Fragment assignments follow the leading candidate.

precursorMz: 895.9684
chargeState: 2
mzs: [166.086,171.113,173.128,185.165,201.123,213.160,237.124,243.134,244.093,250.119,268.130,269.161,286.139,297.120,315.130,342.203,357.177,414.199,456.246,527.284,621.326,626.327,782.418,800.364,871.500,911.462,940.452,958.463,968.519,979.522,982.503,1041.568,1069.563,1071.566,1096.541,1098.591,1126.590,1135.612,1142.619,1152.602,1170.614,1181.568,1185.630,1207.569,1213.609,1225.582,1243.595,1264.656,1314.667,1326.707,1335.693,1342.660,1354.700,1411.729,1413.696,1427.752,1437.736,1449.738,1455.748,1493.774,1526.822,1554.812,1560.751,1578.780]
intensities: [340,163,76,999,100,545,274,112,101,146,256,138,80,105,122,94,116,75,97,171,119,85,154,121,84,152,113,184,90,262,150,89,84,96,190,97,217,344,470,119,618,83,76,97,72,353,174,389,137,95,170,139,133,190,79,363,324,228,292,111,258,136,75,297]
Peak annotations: 166.09 y1 +F; 237.12 y2 +A; 621.33 y6; 979.52 y9 +RTT; 1135.61 y11 +GV; 1264.66 y12 +E; 1335.69 y13 +A; 1449.74 y14 +N; 1578.78 y15 +E; 213.16 b2 +VI; 342.20 b3 +E; 456.25 b4 +N; 527.28 b5 +A; 968.52 b9; 1069.56 b10 +T; 1170.61 b11 +T; 1354.70 b13 +PS; 1455.75 b14 +T; 1554.81 b15 +V; 1152.60 b11-H2O; 1437.74 b14-H2O; 185.17 a2; 1041.57 a10; 1142.62 a11; 1326.71 a13; 1427.75 a14; 1526.82 a15; 171.11 internal VA; 173.13 internal TV-CO; 201.12 internal TV; 243.13 internal IE; 244.09 internal EN; 268.13 internal EGV-H2O; 286.14 internal EGV; 297.12 internal ENA-H2O; 315.13 internal ENA; 357.18 internal IEN
Putative peptide: VIENAEGVRTTPSTVAF (99%)
Chemical formula: C78H127N21O27
Calculated monoisotopic mass: 1789.9210 Da
Precursor mass error: +0.7 ppm
Matched intensity: 71%
Cleavages seen: 13 of 16
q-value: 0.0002
Protein: Heat shock protein hsp-6 (hsp-6, P11141)
Organism: Caenorhabditis elegans
Termini: one end was not made by the enzyme
Stretches of unproven order: V1-I2, G7-V8, P12-S13

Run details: The biological source of the sample is Caenorhabditis elegans. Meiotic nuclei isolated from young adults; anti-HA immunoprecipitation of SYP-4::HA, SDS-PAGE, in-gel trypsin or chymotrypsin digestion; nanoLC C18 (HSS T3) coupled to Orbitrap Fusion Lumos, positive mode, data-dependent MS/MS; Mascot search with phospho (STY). Sample details: strain: syp-4::ha(ie29); gfp::cosa-1(meIs8); genotype: HA-tagged SYP-4, GFP-tagged COSA-1; material: meiotic nuclei from germline; time: young adult (48 hours after L1); medium: peptone-enriched nematode growth medium with E. coli OP50; treatment: bait: anti-HA antibody (SYP-4::HA); extract: anti-HA immunoprecipitation, in-gel digestion. enzyme=chymotrypsin.